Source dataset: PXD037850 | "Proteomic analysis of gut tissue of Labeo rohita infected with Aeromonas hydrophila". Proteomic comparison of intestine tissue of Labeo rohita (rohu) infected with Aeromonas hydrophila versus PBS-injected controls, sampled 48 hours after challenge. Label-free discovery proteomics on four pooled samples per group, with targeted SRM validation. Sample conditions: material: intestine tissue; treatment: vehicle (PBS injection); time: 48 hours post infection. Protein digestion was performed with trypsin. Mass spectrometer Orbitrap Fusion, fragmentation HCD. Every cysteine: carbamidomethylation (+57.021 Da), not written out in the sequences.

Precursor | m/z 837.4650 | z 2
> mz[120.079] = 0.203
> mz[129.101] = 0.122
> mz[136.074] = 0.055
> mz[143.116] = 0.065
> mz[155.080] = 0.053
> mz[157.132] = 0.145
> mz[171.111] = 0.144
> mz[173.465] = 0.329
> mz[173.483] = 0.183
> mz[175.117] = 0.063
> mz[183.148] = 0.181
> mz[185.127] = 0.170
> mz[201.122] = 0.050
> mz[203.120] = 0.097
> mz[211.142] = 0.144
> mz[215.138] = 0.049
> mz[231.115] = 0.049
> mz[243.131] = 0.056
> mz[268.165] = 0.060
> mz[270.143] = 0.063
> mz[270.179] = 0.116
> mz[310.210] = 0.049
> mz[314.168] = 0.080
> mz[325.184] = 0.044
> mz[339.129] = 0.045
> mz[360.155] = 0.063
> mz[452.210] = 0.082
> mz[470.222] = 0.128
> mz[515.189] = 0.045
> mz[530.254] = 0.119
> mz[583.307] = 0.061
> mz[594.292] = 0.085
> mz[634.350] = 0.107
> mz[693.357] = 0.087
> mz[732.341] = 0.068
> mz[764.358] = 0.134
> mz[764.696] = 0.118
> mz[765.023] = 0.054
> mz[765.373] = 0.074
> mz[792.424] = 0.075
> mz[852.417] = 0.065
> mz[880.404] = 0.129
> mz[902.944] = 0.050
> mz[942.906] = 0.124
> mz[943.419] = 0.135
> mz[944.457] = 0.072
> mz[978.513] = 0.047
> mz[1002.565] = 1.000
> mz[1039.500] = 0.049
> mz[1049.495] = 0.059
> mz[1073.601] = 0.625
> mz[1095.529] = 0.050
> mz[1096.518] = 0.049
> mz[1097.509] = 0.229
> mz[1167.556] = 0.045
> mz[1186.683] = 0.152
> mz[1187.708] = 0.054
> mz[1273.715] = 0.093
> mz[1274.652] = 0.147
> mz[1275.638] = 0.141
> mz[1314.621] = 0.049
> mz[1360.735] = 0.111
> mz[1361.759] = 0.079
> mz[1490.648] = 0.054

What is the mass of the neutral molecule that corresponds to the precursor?
Multiplying (m/z − 1.00728) by 2 gives a neutral mass of 1672.915 Da.

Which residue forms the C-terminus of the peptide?
Arginine, written R.

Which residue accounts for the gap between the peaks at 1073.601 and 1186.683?
Gap 113.082: leucine or isoleucine (L/I), residue mass 113.084.

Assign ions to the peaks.
y1 +R = 175.117, y5 = 594.292, y6 +V = 693.357, y7 +V = 792.424, y9 +PI = 1002.565, y10 +A = 1073.601, y11 +I = 1186.683, y12 +S = 1273.715, y13 +S = 1360.735, b2 +AL = 185.127, b3 +E = 314.168, b5-18 = 470.222, b6-18 = 583.307, a2 = 157.132, internal PI-28 = 183.148, internal SI = 201.122, internal PI = 211.142, internal LE-28 = 215.138, internal LE = 243.131, internal PIV = 310.210, F immonium = 120.079

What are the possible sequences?
ALESSIAPIVVFASNR
Estimated probability: 99%